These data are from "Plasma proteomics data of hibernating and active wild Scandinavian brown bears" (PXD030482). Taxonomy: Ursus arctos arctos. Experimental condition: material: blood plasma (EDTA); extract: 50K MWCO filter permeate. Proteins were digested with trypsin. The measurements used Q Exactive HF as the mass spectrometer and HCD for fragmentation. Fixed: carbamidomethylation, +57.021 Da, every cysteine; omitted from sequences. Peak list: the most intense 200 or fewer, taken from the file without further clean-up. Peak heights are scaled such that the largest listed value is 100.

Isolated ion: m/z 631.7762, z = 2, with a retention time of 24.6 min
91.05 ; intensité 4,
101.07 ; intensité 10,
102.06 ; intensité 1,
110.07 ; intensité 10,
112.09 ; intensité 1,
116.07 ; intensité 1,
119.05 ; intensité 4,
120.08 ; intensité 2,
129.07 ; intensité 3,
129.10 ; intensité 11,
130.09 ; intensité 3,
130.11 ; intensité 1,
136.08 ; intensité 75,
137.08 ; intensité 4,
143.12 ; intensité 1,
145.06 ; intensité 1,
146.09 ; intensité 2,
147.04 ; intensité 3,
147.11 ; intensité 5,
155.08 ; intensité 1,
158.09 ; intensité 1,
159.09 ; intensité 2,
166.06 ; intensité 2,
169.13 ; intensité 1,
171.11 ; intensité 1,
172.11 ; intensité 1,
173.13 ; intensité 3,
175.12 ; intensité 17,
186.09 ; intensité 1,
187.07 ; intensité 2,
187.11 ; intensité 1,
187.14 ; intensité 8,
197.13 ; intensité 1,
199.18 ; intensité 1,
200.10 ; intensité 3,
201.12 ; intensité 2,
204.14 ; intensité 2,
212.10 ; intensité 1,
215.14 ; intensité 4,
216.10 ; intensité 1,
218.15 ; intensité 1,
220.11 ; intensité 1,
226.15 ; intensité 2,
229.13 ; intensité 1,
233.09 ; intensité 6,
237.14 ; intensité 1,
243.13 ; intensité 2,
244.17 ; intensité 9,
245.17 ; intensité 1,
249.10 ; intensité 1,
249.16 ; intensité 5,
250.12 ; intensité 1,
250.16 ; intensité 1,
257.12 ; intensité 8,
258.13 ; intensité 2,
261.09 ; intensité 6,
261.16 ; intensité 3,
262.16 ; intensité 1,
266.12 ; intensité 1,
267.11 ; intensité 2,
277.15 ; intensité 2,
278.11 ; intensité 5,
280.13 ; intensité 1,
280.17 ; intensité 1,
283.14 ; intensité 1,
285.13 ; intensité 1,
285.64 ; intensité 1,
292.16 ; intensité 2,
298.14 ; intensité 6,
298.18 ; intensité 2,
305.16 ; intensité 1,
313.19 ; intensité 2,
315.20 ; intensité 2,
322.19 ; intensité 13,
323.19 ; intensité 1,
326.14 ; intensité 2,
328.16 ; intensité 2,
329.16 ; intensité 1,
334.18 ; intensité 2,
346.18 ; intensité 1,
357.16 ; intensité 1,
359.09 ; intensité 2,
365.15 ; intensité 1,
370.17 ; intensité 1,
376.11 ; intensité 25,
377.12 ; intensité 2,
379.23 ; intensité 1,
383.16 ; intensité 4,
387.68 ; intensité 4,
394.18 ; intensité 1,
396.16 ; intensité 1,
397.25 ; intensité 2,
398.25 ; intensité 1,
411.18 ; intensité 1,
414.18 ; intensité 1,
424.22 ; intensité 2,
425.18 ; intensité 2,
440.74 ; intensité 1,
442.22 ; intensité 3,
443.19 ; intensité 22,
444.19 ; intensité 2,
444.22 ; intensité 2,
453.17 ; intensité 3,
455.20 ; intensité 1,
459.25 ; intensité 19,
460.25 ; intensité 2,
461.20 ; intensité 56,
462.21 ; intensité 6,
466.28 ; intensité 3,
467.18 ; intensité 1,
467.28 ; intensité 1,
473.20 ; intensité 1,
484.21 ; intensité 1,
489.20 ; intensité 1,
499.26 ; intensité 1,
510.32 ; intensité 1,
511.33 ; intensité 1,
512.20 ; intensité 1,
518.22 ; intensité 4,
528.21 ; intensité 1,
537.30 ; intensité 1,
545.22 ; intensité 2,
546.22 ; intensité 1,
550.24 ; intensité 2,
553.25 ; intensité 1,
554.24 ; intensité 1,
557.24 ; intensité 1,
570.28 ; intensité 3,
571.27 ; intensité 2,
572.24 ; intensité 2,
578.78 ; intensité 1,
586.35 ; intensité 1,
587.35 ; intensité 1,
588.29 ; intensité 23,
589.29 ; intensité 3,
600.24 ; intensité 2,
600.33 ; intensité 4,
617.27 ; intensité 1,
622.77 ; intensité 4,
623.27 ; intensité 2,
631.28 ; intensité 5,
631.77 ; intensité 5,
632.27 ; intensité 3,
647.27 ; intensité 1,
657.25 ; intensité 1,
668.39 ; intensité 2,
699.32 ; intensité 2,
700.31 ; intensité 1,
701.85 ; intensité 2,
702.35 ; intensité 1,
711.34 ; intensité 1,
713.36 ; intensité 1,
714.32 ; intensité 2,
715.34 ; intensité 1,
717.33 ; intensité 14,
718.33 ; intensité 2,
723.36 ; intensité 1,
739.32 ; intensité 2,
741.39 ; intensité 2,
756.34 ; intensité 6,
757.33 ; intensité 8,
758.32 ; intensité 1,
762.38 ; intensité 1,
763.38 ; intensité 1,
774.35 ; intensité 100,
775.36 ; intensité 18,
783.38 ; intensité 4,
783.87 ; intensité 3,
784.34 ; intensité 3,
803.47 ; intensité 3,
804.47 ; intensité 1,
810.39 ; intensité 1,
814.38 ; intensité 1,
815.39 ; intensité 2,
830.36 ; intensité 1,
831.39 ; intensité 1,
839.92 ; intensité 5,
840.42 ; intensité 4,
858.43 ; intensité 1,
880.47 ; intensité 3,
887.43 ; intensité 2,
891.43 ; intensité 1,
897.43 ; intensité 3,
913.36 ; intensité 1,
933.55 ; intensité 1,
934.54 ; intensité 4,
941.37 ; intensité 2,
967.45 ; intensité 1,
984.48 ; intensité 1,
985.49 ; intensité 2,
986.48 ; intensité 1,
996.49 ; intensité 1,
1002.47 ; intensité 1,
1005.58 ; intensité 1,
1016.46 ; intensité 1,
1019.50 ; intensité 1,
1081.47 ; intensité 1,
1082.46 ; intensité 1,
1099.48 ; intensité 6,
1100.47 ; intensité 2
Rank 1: YN[Ammonia-loss]DLGEEHFR (0.50); another sequence or form (0.50)
Observed mass: 1261.538 Da
Identified fragments: 102.06 -> immonium E, 110.07 -> immonium H, 112.09 -> immonium R-NH3, 120.08 -> immonium F, 136.08 -> immonium Y, 137.08 -> immonium Y isotope, 143.12 -> int(LG-CO), 158.09 -> y1-NH3, 171.11 -> int(LG), 175.12 -> y1, 187.07 -> int(GE), 233.09 -> a2, 249.10 -> int(EH-H2O), 261.09 -> b2, 267.11 -> int(EH), 285.13 -> int(HF), 305.16 -> y2-NH3, 322.19 -> y2, 323.19 -> y2 isotope, 326.14 -> int(N[Ammonia-loss]DL), 359.09 -> b3-NH3, 376.11 -> b3, 377.12 -> b3 isotope, 383.16 -> int(N[Ammonia-loss]DLG), 387.68 -> y6²⁺, 414.18 -> int(EHF), 442.22 -> y3-NH3, 444.22 -> y7²⁺, 453.17 -> int(GEEH), 459.25 -> y3, 460.25 -> y3 isotope, 461.20 -> a4, 462.21 -> a4 isotope, 489.20 -> b4, 528.21 -> b5-H2O, 550.24 -> y9²⁺, 570.28 -> y4-H2O, 571.27 -> y4-NH3, 588.29 -> y4, 589.29 -> y4 isotope, 622.77 -> p-H2O²⁺, 623.27 -> p-H2O²⁺ isotope, 657.25 -> b6-H2O, 699.32 -> y5-H2O, 700.31 -> y5-NH3, 717.33 -> y5, 718.33 -> y5 isotope, 756.34 -> y6-H2O, 757.33 -> y6-NH3, 774.35 -> y6, 775.36 -> y6 isotope, 887.43 -> y7, 913.36 -> a8, 941.37 -> b8, 1002.47 -> y8, 1081.47 -> y9-H2O, 1082.46 -> y9-NH3, 1099.48 -> y9